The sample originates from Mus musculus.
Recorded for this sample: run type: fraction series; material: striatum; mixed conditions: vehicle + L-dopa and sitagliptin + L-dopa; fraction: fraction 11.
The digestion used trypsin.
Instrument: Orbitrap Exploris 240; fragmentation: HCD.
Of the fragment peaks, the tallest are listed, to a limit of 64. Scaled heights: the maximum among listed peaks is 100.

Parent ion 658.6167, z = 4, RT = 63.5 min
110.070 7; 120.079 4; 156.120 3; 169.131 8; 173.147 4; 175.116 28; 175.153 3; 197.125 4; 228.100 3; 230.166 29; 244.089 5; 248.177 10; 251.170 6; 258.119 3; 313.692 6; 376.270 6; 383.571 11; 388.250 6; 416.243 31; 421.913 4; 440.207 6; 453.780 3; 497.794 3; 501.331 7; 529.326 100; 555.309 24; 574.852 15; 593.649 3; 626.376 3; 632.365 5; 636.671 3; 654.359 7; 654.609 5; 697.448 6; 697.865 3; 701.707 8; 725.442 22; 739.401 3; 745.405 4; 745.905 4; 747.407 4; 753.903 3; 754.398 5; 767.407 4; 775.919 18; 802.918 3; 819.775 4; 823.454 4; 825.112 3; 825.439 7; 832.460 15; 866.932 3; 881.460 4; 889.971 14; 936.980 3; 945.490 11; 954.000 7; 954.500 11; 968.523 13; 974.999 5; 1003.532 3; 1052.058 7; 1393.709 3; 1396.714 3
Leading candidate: [+229.1629]-WLPVQDLGTEDK[+229.1629]K[+229.1629]SGDR (0.99)
Elemental formula: C108[13C]12H194N27[15N]3O35
Calculated monoisotopic mass: 2630.4637 Da
Precursor error: -9.9 ppm
Explained intensity: 80%
Bond coverage: 11 of 16
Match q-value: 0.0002
Organism: Mus musculus
Precursor neutral mass: 2630.438 Da
Stretches of unproven order: T9-E10, K12-D16
Fragment matches:
110.070 7 = unassigned; 120.079 4 = unassigned; 156.120 3 = unassigned; 169.131 8 = internal PV-CO; 173.147 4 = unassigned; 175.116 28 = y1; 175.153 3 = unassigned; 197.125 4 = internal PV; 228.100 3 = unassigned; 230.166 29 = cleaved tag; 244.089 5 = internal QD; 248.177 10 = unassigned; 251.170 6 = unassigned; 258.119 3 = unassigned; 313.692 6 = unassigned; 376.270 6 = unassigned; 383.571 11 = y6^3; 388.250 6 = a1; 416.243 31 = b1; 421.913 4 = y7^3; 440.207 6 = internal PVQD; 453.780 3 = unassigned; 497.794 3 = unassigned; 501.331 7 = a2; 529.326 100 = b2; 555.309 24 = y11^3; 574.852 15 = y6^2; 593.649 3 = y12^3; 626.376 3 = b3; 632.365 5 = y7^2; 636.671 3 = unassigned; 654.359 7 = prec-NH3^4; 654.609 5 = prec-NH3^4 M+1; 697.448 6 = a4; 697.865 3 = unassigned; 701.707 8 = y15^3; 725.442 22 = b4; 739.401 3 = y16^3; 745.405 4 = unassigned; 745.905 4 = unassigned; 747.407 4 = y9^2; 753.903 3 = unassigned; 754.398 5 = unassigned; 767.407 4 = y10-NH3^2; 775.919 18 = y10^2; 802.918 3 = unassigned; 819.775 4 = b16^3; 823.454 4 = y11-H2O^2; 825.112 3 = unassigned; 825.439 7 = unassigned; 832.460 15 = y11^2; 866.932 3 = unassigned; 881.460 4 = y12-NH3^2; 889.971 14 = y12^2; 936.980 3 = unassigned; 945.490 11 = y13-NH3^2; 954.000 7 = y13^2; 954.500 11 = y13^2 M+1; 968.523 13 = b6; 974.999 5 = unassigned; 1003.532 3 = y14^2; 1052.058 7 = y15^2; 1393.709 3 = unassigned; 1396.714 3 = unassigned